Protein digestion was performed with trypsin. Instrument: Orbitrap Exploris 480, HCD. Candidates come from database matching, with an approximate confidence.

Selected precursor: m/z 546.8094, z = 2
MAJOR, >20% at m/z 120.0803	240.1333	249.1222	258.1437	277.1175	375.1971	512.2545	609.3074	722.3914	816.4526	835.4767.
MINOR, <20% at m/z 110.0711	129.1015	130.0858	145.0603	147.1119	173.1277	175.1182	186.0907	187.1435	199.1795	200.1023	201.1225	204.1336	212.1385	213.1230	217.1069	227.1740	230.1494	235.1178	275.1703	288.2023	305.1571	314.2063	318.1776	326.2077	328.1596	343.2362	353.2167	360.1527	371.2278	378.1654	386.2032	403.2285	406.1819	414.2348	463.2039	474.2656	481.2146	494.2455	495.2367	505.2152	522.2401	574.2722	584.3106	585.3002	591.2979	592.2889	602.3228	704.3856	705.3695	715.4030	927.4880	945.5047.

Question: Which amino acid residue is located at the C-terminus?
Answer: K, lysine.

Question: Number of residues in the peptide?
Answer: Its length is 11 residues.

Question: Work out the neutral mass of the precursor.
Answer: Subtract 1.00728 from the m/z and multiply the result by 2: 1091.604 Da.

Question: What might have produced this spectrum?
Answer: {"GSILLPHGNGK": 0.99}

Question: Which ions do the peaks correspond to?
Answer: 110.0711 H immonium, 129.1015 y1-18, 130.0858 y1-17, 145.0603 b2, 147.1119 y1, 173.1277 internal SI-28, 199.1795 internal IL-28, 201.1225 internal SI, 204.1336 y2, 227.1740 internal IL, 230.1494 a3, 235.1178 internal PH, 240.1333 b3-18, 258.1437 b3, 305.1571 y6^2, 314.2063 internal SIL, 318.1776 y3, 353.2167 b4-18, 371.2278 b4, 375.1971 y4, 406.1819 internal PHGN, 463.2039 internal PHGNG, 512.2545 y5, 609.3074 y6, 705.3695 y7-17, 722.3914 y7, 835.4767 y8
Another precursor seems to contribute: FETLQAQAGK [z=2] - 275.1703 y3, 277.1175 b2, 378.1654 b3, 403.2285 y4, 474.2656 y5, 602.3228 y6, 715.4030 y7, 816.4526 y8